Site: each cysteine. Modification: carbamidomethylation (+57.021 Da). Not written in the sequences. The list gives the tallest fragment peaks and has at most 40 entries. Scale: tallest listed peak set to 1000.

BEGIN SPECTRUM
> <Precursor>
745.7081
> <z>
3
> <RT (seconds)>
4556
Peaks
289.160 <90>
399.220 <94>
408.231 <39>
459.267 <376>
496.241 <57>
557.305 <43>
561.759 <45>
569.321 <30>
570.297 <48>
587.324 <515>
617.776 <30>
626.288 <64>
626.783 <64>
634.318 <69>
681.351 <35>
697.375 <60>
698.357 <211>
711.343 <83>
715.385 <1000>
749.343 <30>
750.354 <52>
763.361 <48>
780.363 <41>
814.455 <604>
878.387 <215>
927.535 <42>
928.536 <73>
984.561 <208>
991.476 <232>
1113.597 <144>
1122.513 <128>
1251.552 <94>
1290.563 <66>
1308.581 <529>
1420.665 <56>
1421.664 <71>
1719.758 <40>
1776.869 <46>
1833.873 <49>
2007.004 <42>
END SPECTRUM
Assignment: DLNKYDELMEGLVQQGINR - very high, 99%
Calculated mass: 2234.1001 Da | Precursor error: +1.0 ppm | Matched intensity: 91% | Cleavages seen: 14 of 18 | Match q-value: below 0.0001 | Protein's organism: Flavobacterium johnsoniae | Precursor neutral mass: 2234.102 Da | Order not shown by the fragments: D1-L2, N3-Y5, N18-R19
Ion assignments:
715.385	y6
814.455	y7
1308.581	b11
587.324	y5
459.267	y4
991.476	b8
878.387	b7
698.357	y6-NH3
984.561	y9
1113.597	y10
1122.513	b9
399.220	y7-NH3 2+
1251.552	b10
289.160	y2
711.343	b12 2+
1421.664	b12
634.318	b5
1290.563	b11-H2O
626.288	b10 2+
496.241	b8 2+
1833.873	b16
570.297	y5-NH3
1776.869	b15
561.759	b9 2+
557.305	y10 2+
2007.004	y17
927.535	y8
617.776	b10-NH3 2+
749.343	b6

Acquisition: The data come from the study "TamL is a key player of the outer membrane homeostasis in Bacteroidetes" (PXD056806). The sample originates from Flavobacterium johnsoniae. Sample details: medium: CYE medium. Proteolysis was carried out with trypsin. Instrument used: timsTOF Pro.